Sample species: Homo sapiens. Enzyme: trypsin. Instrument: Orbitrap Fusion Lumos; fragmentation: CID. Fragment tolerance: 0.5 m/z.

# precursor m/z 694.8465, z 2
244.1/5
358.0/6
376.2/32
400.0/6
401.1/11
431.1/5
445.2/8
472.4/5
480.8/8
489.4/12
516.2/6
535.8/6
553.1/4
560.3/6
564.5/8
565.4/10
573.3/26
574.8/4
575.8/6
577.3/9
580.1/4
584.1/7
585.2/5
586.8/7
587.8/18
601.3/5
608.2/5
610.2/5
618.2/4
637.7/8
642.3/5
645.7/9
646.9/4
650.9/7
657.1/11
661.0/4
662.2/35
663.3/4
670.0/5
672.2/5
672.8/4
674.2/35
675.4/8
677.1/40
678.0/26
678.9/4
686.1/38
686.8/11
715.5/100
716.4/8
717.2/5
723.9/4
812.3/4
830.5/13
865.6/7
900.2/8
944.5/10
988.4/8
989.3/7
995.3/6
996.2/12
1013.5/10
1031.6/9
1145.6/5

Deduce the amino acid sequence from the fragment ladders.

Precursor at m/z 694.8465 and 2+, hence neutral mass 1387.678 Da.

The y series goes from the C-terminus, and its starting value is water plus a proton (19.018):
y1 376.2: +357.2 = K(+229.16)
y2 489.4: +113.2 = L/I
y4 715.5: +226.1 = perhaps E + P, or L/I + L/I (order unknown)
y5 830.5: +115.0 = D
y6 944.5: +114.0 = N
y7 1031.6: +87.1 = S
y8 1145.6: +114.0 = N
MH+ minus the last y ion: 243.1 = perhaps D + Q, or E + N, or G + W, or R + S (order unknown)

b ions: N-terminus first, starting mass one proton (1.007):
b2 244.1: +243.1 = perhaps D + Q, or E + N, or G + W, or R + S (order unknown)
b3 358.0: +113.9 = N
b4 445.2: +87.2 = S
b6 674.2: +229.0 = perhaps D + N, or Q + T (order unknown)
b8 900.2: +226.0 = perhaps E + P, or L/I + L/I (order unknown)
Whole peptide (MH+, less water) minus the last b ion: 470.5 = perhaps K(+229.16) + L/I (order unknown)

From these steps alone: {243.1}NSND{226.0}LK[TMT6plex]. I and L are not distinguished.

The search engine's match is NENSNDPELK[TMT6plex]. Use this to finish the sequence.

NE weighs 243.086, for the gap of 243.1.
PE weighs 226.095, for the gap of 226.0.
Its calculated mass is 1387.678 Da, and the precursor gives 1387.678.

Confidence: confident
Annotated peaks:
m/z 376.2: y1+
m/z 489.4: y2+
m/z 715.5: y4+
m/z 830.5: y5+
m/z 944.5: y6+
m/z 1031.6: y7+
m/z 1145.6: y8+
m/z 573.3: y8++
m/z 637.7: y9++
m/z 244.1: b2+
m/z 358.0: b3+
m/z 445.2: b4+
m/z 674.2: b6+
m/z 900.2: b8+
m/z 472.4: y2-NH3+
m/z 601.3: y3-NH3+
m/z 1013.5: b9+ or y7-H2O+
m/z 686.1: prec-H2O++
m/z 686.8: prec-NH3++
m/z 675.4: b6+ isotope
m/z 716.4: y4+ isotope